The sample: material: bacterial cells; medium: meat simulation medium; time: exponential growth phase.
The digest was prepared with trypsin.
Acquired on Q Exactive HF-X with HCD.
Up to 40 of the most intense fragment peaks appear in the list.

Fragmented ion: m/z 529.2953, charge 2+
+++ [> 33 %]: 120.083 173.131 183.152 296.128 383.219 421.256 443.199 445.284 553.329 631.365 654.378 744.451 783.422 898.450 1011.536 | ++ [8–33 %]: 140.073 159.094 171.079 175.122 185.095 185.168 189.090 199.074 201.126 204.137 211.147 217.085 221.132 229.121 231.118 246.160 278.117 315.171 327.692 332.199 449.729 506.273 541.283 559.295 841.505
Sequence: ESPLWLQGK
Probability: 0.99
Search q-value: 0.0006
Precursor neutral mass: 1056.576 Da
Order taken from the database: E1-S2, G8-K9
Peak annotations: 204.137 (y2), 332.199 (y3), 445.284 (y4), 631.365 (y5), 744.451 (y6), 841.505 (y7), 421.256 (y7++), 217.085 (b2), 315.171 (y3-NH3), 199.074 (b2-H2O), 296.128 (b3-H2O), 189.090 (a2), 159.094 (imm(W))